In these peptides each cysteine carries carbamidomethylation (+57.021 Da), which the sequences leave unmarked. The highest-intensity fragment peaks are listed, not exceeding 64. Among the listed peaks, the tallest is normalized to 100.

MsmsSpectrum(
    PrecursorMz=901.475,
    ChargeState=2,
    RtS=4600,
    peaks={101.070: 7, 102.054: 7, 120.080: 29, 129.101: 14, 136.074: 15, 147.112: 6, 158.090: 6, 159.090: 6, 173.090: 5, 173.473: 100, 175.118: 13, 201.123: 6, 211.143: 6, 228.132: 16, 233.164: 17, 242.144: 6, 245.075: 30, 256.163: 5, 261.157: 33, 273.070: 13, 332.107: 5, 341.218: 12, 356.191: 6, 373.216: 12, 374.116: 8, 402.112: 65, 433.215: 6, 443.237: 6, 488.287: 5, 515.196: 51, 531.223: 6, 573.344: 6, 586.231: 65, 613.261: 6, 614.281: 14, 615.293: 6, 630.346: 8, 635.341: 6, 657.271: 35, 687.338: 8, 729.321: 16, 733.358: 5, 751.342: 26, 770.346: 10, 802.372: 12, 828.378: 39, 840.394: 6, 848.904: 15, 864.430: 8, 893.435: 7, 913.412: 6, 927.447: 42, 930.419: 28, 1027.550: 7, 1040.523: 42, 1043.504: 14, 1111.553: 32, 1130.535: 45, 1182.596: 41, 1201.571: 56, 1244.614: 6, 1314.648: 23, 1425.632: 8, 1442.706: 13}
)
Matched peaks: Imm-Q (101.070); Imm-E (102.054); Imm-F (120.080); y1-NH3+ (158.090); y1+ (175.118); a2+ (233.164); b2+ (261.157); LVQ internal (341.218); y3-NH3+ (356.191); y3+ (373.216); b4+ (488.287); y6+ (687.338); y8+ (930.419); y9+ (1043.504); y10+ (1130.535); y11+ (1201.571); y12+ (1314.648); y13+ (1442.706)
Putative peptide: FLVQLASLQDENAPTR, probability 0.99
Modifications: none | Formula: C79H128N22O26 | Explained intensity: 28% | Bonds covered: 10 of 15 | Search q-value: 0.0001 | Protein: Secretogranin-2 (H4Q32_004485, A0ABQ8MYG3) | Neutral mass: 1800.935 Da | Order not shown by the fragments: F1-L2, Q9-D10, E11-A13, P14-T15

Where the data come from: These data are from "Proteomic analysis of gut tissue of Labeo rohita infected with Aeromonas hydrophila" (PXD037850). The sample derives from Labeo rohita. Sample conditions: material: intestine tissue; treatment: vehicle (PBS injection); time: 48 hours post infection. The digesting enzyme was trypsin. Tandem mass spectra were obtained on Orbitrap Fusion by means of HCD fragmentation.